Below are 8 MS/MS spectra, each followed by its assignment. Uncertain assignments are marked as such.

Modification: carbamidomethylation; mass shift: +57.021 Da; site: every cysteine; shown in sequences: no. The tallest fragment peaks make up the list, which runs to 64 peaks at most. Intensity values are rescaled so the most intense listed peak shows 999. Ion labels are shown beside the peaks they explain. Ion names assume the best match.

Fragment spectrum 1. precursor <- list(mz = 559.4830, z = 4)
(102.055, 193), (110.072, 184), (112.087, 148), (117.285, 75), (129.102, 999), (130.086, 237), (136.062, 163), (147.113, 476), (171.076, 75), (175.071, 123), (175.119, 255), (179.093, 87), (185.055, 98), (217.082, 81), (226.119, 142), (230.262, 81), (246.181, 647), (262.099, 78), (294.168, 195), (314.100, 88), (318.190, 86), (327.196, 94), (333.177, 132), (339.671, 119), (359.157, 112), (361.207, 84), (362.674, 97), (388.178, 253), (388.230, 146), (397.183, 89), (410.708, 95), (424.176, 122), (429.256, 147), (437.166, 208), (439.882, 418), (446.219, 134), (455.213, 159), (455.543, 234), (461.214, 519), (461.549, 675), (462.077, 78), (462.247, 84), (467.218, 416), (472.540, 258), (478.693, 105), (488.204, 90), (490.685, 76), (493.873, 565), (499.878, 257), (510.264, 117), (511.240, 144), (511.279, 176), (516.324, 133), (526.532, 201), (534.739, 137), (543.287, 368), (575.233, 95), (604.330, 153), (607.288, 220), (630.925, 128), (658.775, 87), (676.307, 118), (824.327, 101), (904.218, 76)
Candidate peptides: no peptide assigned
Precursor neutral mass: 2233.903 Da

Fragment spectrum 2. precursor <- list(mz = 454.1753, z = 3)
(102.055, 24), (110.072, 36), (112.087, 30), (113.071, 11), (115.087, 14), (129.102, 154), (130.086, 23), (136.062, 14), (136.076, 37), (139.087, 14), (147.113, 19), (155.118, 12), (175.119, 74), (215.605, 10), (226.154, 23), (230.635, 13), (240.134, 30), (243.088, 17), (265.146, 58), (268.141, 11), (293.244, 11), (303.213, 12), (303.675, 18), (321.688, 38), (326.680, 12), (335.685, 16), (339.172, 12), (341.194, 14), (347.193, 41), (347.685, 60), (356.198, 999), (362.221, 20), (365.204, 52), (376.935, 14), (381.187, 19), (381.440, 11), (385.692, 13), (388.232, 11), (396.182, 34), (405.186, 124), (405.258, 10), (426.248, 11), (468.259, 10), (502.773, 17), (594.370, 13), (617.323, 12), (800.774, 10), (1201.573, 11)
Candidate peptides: unidentified
Precursor neutral mass: 1359.504 Da

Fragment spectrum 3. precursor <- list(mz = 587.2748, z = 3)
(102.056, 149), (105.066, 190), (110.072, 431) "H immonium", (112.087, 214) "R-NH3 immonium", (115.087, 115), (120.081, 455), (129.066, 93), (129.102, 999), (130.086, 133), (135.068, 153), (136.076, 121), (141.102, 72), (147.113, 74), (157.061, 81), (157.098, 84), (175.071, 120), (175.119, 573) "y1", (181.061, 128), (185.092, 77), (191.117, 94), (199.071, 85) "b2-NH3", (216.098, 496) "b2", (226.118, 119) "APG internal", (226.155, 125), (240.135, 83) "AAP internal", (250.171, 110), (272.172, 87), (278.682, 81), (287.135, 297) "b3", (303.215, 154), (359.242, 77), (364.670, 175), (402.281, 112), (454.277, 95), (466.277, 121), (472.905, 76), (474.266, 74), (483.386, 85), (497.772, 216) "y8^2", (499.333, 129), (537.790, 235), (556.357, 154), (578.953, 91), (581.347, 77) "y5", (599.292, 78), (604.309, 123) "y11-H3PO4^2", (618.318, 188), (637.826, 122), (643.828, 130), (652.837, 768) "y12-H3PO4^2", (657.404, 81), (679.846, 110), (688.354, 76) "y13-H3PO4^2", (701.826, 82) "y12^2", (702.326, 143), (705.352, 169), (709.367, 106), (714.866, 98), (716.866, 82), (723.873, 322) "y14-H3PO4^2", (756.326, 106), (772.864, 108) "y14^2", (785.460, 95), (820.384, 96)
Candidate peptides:
1) SQAAPGSS[Phospho]PCRGHVLR: more likely than not
2) SQAAPGS[Phospho]SPCRGHVLR: less likely
Precursor neutral mass: 1758.803 Da

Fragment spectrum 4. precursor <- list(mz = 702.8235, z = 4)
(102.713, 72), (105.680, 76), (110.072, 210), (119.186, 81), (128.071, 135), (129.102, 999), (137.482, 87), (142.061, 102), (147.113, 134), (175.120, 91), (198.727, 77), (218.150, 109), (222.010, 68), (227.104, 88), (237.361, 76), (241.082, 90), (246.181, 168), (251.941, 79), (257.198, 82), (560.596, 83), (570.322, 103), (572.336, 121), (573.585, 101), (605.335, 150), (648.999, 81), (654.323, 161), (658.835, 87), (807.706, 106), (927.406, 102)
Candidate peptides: not identified
Precursor neutral mass: 2807.265 Da

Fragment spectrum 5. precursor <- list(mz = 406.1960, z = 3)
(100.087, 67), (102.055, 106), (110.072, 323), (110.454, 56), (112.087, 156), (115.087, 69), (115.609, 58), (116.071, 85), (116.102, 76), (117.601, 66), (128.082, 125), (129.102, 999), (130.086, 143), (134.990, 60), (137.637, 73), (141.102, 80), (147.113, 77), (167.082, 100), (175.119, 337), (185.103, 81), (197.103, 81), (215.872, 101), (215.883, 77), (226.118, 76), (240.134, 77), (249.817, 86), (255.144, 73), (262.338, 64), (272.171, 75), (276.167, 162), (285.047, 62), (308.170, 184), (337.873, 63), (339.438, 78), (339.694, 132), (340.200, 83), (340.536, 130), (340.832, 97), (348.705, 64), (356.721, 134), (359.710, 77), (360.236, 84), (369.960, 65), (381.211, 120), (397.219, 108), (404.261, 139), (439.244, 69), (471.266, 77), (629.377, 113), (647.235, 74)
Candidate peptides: unassigned
Precursor neutral mass: 1215.566 Da

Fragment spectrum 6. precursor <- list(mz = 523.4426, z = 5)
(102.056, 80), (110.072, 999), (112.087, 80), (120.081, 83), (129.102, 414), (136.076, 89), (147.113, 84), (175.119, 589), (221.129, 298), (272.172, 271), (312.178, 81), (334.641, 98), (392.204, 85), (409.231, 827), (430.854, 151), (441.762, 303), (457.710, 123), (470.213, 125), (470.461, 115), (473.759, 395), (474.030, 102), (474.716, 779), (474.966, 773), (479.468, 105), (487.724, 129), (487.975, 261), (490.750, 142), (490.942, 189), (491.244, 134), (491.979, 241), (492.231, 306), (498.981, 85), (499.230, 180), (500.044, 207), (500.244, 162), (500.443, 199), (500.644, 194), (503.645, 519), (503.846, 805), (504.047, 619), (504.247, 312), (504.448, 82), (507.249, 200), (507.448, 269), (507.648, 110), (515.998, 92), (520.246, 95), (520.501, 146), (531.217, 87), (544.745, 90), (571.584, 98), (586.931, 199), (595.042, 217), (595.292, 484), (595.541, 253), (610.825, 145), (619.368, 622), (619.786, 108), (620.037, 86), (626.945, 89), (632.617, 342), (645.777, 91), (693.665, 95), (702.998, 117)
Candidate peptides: no peptide assigned
Precursor neutral mass: 2612.177 Da

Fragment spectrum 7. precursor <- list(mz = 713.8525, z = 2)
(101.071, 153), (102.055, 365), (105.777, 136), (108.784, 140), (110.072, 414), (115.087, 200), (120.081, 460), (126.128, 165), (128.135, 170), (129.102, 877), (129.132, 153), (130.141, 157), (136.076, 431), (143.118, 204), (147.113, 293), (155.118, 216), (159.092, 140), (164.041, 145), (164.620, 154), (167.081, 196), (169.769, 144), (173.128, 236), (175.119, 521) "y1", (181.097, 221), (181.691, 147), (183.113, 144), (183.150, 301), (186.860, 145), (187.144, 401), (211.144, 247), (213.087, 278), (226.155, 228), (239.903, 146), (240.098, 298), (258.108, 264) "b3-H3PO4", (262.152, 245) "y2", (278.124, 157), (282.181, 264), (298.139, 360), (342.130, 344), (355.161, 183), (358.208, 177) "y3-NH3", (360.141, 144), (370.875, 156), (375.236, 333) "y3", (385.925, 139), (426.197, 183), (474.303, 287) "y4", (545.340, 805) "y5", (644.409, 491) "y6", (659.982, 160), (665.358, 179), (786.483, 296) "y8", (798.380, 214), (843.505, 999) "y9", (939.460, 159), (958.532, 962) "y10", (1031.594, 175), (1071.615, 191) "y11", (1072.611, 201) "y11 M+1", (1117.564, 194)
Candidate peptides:
1) TS[Phospho]SLDGAAVAVLSR: about even
2) T[Phospho]SSLDGAAVAVLSR: less likely
3) TSS[Phospho]LDGAAVAVLSR: less likely
Precursor neutral mass: 1425.690 Da

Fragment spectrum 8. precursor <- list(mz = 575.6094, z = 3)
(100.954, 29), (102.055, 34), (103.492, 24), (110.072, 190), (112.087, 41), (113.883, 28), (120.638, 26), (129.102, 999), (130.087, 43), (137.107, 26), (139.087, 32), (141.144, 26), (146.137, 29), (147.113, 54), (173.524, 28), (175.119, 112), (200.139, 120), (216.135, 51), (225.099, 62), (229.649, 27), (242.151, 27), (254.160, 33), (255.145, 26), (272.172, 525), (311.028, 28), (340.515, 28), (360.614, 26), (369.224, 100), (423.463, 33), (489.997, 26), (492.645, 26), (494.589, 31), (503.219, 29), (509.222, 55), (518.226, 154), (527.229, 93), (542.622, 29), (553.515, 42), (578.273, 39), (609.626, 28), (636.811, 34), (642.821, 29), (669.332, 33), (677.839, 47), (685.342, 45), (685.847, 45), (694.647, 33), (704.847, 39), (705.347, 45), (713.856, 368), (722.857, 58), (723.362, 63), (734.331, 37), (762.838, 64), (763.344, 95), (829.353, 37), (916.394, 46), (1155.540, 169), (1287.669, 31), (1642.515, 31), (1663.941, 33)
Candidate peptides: none found
Precursor neutral mass: 1723.806 Da

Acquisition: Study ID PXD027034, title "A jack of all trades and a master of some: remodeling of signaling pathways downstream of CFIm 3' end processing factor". The sample originates from Homo sapiens. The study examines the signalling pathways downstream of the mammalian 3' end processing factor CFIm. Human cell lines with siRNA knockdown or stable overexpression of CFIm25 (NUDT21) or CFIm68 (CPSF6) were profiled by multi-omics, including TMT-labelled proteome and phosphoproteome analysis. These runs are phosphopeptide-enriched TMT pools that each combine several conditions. The instrument was Q Exactive HF.